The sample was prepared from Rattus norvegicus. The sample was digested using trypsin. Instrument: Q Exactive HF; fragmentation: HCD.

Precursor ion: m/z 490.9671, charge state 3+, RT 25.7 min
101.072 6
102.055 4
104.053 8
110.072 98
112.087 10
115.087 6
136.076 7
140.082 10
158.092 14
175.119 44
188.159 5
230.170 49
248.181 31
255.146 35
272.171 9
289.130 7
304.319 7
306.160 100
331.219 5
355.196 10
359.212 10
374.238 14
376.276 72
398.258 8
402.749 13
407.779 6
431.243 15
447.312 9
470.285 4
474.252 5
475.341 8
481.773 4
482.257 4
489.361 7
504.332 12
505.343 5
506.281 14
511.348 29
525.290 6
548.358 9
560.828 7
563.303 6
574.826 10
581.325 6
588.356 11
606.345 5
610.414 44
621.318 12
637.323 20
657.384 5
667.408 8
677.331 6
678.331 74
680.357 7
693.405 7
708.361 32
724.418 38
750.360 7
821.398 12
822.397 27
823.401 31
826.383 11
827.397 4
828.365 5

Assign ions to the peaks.
376.276: y1
504.332: y2
667.408: y3
724.418: y4
431.243: y5(2+)
398.258: b2
511.348: b3
610.414: b4
374.238: b5(2+)
402.749: b6(2+)
101.072: immonium Q
110.072: immonium H
136.076: immonium Y
230.170: tag ion

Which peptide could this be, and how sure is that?
[+229.1629]-PALVHGYQK[+229.1629] (0.99)

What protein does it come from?
ATP-dependent (S)-NAD(P)H-hydrate dehydratase (Naxd, D4AAT7), residues 188 to 196.